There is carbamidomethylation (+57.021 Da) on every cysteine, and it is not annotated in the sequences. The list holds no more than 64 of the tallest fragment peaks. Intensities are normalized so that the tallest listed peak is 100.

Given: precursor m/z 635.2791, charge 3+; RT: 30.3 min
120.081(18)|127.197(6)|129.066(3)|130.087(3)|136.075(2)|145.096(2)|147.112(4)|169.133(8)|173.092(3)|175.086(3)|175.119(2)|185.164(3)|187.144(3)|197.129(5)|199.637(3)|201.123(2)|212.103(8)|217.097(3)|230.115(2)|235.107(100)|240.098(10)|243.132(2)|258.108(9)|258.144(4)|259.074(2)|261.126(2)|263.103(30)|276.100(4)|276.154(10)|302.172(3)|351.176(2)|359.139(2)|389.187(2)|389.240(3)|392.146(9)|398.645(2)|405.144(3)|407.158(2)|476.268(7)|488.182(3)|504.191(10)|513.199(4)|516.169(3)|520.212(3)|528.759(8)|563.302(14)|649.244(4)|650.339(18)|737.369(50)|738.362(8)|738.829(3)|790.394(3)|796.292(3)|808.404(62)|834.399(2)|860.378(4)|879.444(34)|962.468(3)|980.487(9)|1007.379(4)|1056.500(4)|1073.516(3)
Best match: DFEQEM(+15.99)QTAASSSSLEK
Confidence in the match: near certain, 99%
Modified residues: oxidation on M6
Theoretical neutral mass: 1902.8153 Da
Share of listed intensity explained: 80%
Backbone bonds with an ion: 15 of 16
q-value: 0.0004
Residues whose order the peaks leave open: D1-F2
Annotation: y1 (147.112) | y2 (276.154) | y3 (389.240) | y4 (476.268) | y5 (563.302) | y6 (650.339) | y7 (737.369) | y8 (808.404) | y9 (879.444) | y10 (980.487) | b2 (263.103) | b3 (392.146) | b4 (520.212) | b5 (649.244) | b6 (796.292) | y1-NH3 (130.087) | y2-H2O (258.144) | y8-H2O (790.394) | y10-H2O (962.468) | b8-H2O (1007.379) | a2 (235.107) | internal TA-CO (145.096) | internal TA (173.092) | internal SL (201.123) | internal QT-H2O (212.103) | internal QT (230.115) | internal EQ-H2O (240.098) | internal LE (243.132) | internal EQ (258.108) | internal M(+15.99)Q (276.100) | internal QEM(+15.99) (405.144) | immonium F (120.081)

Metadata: Proteins were proteolysed with trypsin. Fragmentation by HCD.